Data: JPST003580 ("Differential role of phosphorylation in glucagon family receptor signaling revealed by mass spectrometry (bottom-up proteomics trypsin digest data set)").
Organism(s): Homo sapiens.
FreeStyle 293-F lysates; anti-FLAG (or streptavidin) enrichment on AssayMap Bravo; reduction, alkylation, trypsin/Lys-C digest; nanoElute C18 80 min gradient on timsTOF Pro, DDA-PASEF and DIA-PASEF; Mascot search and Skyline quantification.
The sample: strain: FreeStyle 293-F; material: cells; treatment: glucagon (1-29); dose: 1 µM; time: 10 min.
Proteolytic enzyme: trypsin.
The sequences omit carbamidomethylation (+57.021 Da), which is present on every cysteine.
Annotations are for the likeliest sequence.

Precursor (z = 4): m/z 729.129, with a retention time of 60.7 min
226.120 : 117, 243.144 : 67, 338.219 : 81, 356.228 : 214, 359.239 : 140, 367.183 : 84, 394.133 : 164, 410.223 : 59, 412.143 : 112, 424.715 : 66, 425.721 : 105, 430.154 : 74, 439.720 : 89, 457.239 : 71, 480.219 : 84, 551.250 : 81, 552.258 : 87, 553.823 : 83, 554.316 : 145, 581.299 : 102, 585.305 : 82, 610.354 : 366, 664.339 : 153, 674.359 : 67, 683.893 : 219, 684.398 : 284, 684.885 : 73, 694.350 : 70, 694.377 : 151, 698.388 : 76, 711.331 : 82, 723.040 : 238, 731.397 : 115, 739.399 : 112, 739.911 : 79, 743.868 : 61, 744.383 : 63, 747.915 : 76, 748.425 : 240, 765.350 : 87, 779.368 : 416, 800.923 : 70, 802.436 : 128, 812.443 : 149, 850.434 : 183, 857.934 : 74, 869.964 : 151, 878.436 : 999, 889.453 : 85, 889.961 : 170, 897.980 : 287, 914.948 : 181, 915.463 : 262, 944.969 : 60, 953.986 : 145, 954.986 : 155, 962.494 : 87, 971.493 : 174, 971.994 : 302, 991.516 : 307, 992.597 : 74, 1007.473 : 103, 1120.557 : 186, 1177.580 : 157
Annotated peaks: none made
Match: no peptide assigned